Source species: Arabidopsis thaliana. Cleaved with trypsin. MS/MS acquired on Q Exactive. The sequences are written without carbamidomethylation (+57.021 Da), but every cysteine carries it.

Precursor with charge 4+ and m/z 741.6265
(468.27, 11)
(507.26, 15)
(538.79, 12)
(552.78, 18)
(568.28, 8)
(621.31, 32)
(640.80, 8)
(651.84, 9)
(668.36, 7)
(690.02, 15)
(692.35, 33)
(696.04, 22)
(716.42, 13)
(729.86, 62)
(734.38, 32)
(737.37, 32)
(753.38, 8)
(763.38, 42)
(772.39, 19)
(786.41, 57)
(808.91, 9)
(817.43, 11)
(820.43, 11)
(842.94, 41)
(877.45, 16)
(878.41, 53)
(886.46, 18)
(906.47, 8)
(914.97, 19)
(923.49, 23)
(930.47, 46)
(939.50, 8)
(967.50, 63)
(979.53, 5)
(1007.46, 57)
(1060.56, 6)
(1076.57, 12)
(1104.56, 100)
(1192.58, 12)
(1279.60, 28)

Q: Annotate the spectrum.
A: 507.26 -> y4+; 621.31 -> y5+; 692.35 -> y6+; 763.38 -> y7+; 878.41 -> y8+; 1007.46 -> y9+; 568.28 -> y10++; 1192.58 -> y11+; 1279.60 -> y12+; 753.38 -> y14++; 817.43 -> y15++; 930.47 -> y17++; 820.43 -> b7+; 967.50 -> b8+; 1104.56 -> b9+; 552.78 -> b9++; 729.86 -> b12++; 786.41 -> b13++; 842.94 -> b14++; 886.46 -> b15++; 914.97 -> b16++; 696.04 -> b18+++; 734.38 -> b19+++; 808.91 -> y15-NH3++; 877.45 -> b15-H2O++; 906.47 -> b16-NH3++; 1076.57 -> a9+; 737.37 -> prec-NH3++++; 668.36 -> internal PEQLIS

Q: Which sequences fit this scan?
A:
1) TGTYRQLFHPEQLISGKEDAANNFAR (99%)

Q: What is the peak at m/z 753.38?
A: mz=753.38; ion=y14++; description=the last 14 residues (LISGKEDAANNFAR), charge 2+

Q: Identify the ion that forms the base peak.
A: Ion: b9+. m/z: 1104.56. Corresponds to the first 9 residues (TGTYRQLFH), charge 1+.